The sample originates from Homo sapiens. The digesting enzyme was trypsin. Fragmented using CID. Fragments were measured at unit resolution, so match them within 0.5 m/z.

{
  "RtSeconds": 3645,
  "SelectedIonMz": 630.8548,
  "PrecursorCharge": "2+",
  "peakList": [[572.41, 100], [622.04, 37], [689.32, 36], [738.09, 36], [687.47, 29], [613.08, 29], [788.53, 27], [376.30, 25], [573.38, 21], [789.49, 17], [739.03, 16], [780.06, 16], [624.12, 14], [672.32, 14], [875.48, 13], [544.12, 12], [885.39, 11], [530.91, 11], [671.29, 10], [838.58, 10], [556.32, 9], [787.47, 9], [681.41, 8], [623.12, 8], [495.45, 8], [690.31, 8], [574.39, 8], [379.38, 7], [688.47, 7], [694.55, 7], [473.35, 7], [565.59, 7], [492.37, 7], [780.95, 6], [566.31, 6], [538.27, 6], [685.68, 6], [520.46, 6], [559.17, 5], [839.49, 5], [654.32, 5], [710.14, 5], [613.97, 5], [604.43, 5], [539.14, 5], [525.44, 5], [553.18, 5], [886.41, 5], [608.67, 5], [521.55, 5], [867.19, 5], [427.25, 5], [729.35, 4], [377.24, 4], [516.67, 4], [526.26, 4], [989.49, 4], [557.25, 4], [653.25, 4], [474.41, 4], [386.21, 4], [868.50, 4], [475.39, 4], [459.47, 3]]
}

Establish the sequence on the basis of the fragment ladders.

Precursor record: m/z 630.8548 | charge 2+ | neutral mass 1259.695 Da.

With water plus a proton (19.018) as the starting point, the y ladder from the C-terminus reads:
y1 376.30: +357.28 = K(+229.16)
y2 475.39: +99.09 = V
y3 572.41: +97.02 = P
y4 687.47: +115.06 = D
y5 788.53: +101.06 = T
y6 875.48: +86.95 = S
y7 989.49: +114.01 = N
From the final y ion to the whole peptide (MH+): 271.21 = tentatively D + R, order unknown

The b series is read from the N-terminus and starts from a proton (1.007):
b ion 386.21: +385.20 = unidentified residues
b ion 473.35: +87.14 = S
b ion 689.32: +215.97 = tentatively D + T, or E + S, order unknown
b ion 885.39: +196.07 = tentatively P + V, order unknown
The gap from the last b ion to the whole peptide (MH+, less water) is 357.30, which corresponds to K(+229.16)

Putting the steps together: [gap 271.21]NSTDPVK(+229.16). This is not a full sequence.

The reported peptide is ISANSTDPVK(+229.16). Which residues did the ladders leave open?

- ISA: calculated 271.153, observed 271.21
Total: 1259.692 Da calculated, 1259.695 Da from the precursor.

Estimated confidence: very high
What each peak is: 376.30 -> y1, 377.24 -> y1 iso1, 386.21 -> b4, 473.35 -> b5, 475.39 -> y2, 495.45 -> y7^2+, 530.91 -> y8^2+, 556.32 -> b6-18, 572.41 -> y3, 573.38 -> y3 iso1, 622.04 -> parent-18^2+, 671.29 -> b7-18, 672.32 -> b7-17, 687.47 -> y4, 688.47 -> y4 iso1, 689.32 -> b7, 690.31 -> b7 iso1, 788.53 -> y5, 789.49 -> y5 iso1, 868.50 -> b9-17, 875.48 -> y6, 885.39 -> b9, 886.41 -> b9 iso1, 989.49 -> y7